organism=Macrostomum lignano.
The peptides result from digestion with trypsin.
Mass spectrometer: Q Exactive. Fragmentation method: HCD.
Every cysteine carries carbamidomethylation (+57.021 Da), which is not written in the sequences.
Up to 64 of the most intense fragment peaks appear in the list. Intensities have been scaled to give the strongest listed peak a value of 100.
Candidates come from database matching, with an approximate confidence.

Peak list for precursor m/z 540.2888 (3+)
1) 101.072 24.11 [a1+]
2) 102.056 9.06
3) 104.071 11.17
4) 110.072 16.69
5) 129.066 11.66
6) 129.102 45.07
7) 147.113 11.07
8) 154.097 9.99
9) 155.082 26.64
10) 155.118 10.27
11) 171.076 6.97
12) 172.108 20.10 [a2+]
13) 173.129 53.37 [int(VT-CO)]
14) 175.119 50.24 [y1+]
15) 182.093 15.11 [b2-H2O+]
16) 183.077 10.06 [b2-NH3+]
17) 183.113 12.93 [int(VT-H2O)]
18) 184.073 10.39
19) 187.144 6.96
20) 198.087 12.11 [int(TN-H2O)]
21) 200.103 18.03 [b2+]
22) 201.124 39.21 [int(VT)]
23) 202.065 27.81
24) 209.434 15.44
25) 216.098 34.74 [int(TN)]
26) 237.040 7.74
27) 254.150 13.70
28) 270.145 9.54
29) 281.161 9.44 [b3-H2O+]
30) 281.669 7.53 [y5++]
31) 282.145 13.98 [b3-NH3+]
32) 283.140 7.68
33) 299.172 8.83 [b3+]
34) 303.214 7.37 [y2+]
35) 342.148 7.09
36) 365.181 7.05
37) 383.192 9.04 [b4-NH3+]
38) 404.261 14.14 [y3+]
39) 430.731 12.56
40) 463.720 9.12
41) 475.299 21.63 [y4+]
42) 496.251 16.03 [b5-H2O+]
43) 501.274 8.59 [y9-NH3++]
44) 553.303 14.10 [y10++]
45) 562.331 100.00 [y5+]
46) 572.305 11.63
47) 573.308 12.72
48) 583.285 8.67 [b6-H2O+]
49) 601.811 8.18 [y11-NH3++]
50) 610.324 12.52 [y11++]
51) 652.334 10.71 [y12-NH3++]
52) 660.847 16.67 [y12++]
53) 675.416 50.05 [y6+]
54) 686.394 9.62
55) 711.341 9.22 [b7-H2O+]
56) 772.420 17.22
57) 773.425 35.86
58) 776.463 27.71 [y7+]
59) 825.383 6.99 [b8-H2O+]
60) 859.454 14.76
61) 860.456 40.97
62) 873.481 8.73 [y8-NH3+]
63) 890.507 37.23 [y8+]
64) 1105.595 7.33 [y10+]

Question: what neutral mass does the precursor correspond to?
Computed: 1617.845 Da. Method: (m/z − 1.00728) × 3.

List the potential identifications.
QAVTNSQNTLSATKR
Match probability: 99%
Not ruled out: none close

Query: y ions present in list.
y1, y2, y3, y4, y5, y6, y7, y8, y10, y11 and y12.

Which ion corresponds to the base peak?
mz=562.331; ion=y5+; description=the last 5 residues (SATKR), charge 1+

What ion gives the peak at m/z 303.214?
The signal at m/z 303.214 corresponds to y2+, namely the last 2 residues (KR), charge 1+.

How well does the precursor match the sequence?
With a calculated m/z of 540.2884, the error comes to +0.7 ppm.